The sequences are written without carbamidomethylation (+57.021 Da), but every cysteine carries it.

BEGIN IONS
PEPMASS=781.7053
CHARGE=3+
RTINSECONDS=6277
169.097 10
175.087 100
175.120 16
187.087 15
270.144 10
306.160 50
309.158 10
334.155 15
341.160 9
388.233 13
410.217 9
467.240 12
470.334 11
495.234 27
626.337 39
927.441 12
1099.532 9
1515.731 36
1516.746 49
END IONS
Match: FWGPPGWPATFTAWDHTVGGR
Assignment confidence: fairly high, 90%
Not ruled out: none
Theoretical neutral mass: 2342.1021 Da; Explained intensity: 62%; Cleavages seen: 7 of 20; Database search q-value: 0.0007
Interpreted peaks:
ion	m/z
y1 +R	175.12
y4 +VGG	388.23
y6 +HT	626.34
y8 +WD	927.44
y10 +TA	1099.53
y14	1515.73
b2 +FW	334.16
a2	306.16
PA internal	169.10
PAT internal	270.14
GPPG internal	309.16
WGP internal	341.16
y14 13C	1516.75

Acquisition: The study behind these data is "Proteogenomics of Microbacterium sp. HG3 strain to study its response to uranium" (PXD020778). The sample was obtained from Microbacterium sp. Experimental condition: strain: HG3. Protease: trypsin. Acquired on Q Exactive HF.